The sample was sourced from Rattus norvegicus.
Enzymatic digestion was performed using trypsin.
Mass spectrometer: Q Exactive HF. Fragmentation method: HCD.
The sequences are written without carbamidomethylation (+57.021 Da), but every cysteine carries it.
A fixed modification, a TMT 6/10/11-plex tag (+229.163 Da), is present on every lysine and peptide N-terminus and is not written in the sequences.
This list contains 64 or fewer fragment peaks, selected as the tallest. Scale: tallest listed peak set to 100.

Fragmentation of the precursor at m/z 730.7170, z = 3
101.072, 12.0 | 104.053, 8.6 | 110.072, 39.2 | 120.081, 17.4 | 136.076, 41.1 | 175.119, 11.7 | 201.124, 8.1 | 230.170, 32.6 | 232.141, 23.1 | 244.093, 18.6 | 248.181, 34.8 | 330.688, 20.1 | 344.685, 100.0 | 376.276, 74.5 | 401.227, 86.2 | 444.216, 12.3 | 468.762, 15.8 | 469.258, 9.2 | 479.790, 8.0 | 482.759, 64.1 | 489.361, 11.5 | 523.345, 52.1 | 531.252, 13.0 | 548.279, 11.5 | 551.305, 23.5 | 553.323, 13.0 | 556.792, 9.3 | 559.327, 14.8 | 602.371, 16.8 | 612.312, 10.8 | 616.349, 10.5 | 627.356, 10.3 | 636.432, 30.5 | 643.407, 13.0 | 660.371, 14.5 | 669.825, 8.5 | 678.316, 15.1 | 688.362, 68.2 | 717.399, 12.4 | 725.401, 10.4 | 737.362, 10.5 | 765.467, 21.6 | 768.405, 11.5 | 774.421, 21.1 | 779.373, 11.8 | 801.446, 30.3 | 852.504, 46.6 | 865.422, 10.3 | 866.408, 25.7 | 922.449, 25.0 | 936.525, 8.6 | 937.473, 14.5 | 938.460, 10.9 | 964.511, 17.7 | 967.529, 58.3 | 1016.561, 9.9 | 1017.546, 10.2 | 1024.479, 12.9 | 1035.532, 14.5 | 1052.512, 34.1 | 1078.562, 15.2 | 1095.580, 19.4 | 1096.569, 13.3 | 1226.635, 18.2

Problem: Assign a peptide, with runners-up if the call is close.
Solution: TYGHLYMQN[+0.9840]SELFK (prob. 99%)

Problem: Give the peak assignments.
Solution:
376.276: y1
523.345: y2
636.432: y3
765.467: y4
852.504: y5
967.529: y6
1095.580: y7
1226.635: y8
551.305: b3
688.362: b4
344.685: b4++
801.446: b5
401.227: b5++
964.511: b6
482.759: b6++
548.279: b7++
612.312: b8++
669.825: b9++
1078.562: y7-NH3
660.371: a4
244.093: QN[+0.9840] internal
101.072: imm Q
104.053: imm M
110.072: imm H
120.081: imm F
136.076: imm Y
230.170: tag ion

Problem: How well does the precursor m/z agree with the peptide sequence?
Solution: m/z calculated: 730.7150. Resulting error: +2.7 ppm.

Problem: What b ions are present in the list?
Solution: b3, b4, b5, b6, b7, b8 and b9.

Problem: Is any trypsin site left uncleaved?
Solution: The peptide contains none.

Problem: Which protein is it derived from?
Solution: Glypican 4 (Gpc4, Q642B0), residues 127 to 140.